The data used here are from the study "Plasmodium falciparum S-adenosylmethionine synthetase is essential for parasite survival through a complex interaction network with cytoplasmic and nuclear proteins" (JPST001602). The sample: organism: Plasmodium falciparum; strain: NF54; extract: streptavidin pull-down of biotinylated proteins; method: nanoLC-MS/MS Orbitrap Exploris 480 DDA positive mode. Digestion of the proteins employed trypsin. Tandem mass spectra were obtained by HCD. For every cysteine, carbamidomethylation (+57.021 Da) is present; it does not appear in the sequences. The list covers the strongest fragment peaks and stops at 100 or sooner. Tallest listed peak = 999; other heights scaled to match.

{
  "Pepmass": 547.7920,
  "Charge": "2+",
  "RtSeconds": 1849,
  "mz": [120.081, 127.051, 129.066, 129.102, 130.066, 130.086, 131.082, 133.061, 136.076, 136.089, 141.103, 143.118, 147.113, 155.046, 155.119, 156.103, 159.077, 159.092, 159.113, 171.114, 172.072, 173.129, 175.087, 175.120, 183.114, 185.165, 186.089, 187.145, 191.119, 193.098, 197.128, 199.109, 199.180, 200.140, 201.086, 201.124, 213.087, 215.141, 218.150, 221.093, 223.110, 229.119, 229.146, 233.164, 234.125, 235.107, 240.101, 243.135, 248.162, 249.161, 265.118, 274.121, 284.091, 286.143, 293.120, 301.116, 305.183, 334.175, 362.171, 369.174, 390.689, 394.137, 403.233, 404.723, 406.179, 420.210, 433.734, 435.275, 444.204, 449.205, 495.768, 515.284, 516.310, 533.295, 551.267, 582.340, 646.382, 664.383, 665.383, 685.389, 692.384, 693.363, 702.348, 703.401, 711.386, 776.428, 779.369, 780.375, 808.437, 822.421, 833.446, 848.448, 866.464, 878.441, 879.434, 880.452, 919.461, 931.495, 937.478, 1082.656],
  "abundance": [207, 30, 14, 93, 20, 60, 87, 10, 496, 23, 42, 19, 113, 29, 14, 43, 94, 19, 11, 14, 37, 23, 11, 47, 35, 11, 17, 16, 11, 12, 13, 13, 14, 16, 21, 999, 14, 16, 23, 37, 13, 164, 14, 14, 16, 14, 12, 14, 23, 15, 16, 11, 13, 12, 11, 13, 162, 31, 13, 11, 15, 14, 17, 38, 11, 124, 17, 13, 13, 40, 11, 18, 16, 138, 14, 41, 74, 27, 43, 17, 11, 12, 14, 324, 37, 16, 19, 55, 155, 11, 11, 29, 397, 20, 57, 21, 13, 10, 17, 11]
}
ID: DIYGIIDGTK
Conf.: 99%
Precursor error: +3.6 ppm
Explained intensity: 67%
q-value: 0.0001
Precursor neutral mass: 1093.569 Da
What each peak is:
201.12: a2
136.08: Imm-Y
866.46: y8
703.40: y7
229.12: b2
305.18: y3
533.30: y5
420.21: y4
147.11: y1
159.08: internal-GT
129.10: y1-H2O
131.08: internal-GT-CO
646.38: y6
130.09: y1-NH3
449.21: b4
221.09: internal-YG
334.18: internal-IYG
848.45: y8-H2O
248.16: y2
143.12: internal-GI-CO
515.28: y5-H2O
685.39: y7-H2O
433.73: y8^2
171.11: internal-GI
286.14: internal-IDG
193.10: internal-YG-CO